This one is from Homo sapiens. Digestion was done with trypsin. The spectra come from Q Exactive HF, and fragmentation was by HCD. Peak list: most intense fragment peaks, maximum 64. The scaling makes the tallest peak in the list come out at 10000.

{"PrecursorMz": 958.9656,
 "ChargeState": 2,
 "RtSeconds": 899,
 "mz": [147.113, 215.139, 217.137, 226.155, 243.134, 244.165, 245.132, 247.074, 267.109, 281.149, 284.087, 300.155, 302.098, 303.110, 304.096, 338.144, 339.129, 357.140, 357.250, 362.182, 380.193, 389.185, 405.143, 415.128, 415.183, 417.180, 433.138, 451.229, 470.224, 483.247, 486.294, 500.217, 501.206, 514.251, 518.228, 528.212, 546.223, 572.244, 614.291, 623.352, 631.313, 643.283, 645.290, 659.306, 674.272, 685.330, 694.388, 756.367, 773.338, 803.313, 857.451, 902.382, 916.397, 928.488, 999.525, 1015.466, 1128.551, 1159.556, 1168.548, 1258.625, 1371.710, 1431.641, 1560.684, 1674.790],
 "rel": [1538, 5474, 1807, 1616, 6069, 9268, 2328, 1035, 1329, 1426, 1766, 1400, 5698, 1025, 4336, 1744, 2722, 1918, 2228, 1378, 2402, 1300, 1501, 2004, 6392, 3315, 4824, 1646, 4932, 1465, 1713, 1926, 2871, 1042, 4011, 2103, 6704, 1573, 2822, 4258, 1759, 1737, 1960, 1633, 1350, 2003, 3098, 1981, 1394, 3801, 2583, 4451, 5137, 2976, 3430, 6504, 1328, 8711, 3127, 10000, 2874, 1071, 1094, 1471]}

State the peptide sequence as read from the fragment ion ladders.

A neutral mass of 1915.917 Da follows from the precursor at m/z 958.9656 with charge 2+.

y ladder, starting at 19.018 for water plus a proton, read from the C-terminus:
y1 147.113: +128.095 = K
y2 244.165: +97.052 = P
y3 357.250: +113.085 = L/I
y4 486.294: +129.044 = E
y5 623.352: +137.058 = H
y6 694.388: +71.036 = A
y7 857.451: +163.063 = Y
y8 928.488: +71.037 = A
y9 999.525: +71.037 = A
y10 1159.556: +160.031 = C(+57.02)
y11 1258.625: +99.069 = V
y12 1371.710: +113.085 = L/I
y? 1674.790: +303.080 = a gap of unknown composition
Beyond the last y ion, up to the whole peptide (MH+): 242.13 = perhaps E + L/I, or K + N (order unknown)

b series | from N-terminus | start H+ (1.007):
b2 243.134: +242.127 = perhaps E + L/I, or K + N (order unknown)
b3 300.155: +57.021 = G
b4 415.183: +115.028 = D
b5 546.223: +131.040 = M
b6 659.306: +113.083 = L/I
b? 1431.641: +772.335 = a gap of unknown composition
b? 1560.684: +129.043 = E
Last b ion to whole peptide (MH+, less water): 338.23 = a gap of unknown composition

The steps fix {242.127}GDMLVC(+57.02)AAYAHELPK, where a mass stands for residues that they leave open. Mass does not tell L from I, so L stands for either.

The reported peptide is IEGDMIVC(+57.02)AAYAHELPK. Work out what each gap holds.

The gap of 242.127 is IE, calculated 242.127.
Total: 1915.917 Da calculated, 1915.917 Da from the precursor.

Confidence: near certain, 99%
Peak annotations:
147.113 y1
215.139 a2
217.137 internal-MI-CO
226.155 y2-H2O
243.134 b2
244.165 y2
245.132 internal-MI
247.074 internal-DM
267.109 internal-HE
284.087 internal-EGD-H2O
300.155 b3
302.098 internal-EGD
303.110 internal-C(+57.02)AA
304.096 internal-GDM
338.144 internal-AHE
357.250 y3
362.182 internal-HEL-H2O
380.193 internal-HEL
415.183 b4
417.180 internal-GDMI
433.138 internal-EGDM
451.229 internal-AHEL
486.294 y4
501.206 internal-YAHE
518.228 a5
528.212 b5-H2O
546.223 b5
623.352 y5
631.313 a6
659.306 b6
694.388 y6
857.451 y7
928.488 y8
999.525 y9
1159.556 y10
1258.625 y11
1371.710 y12
1431.641 b13
1560.684 b14
1674.790 y15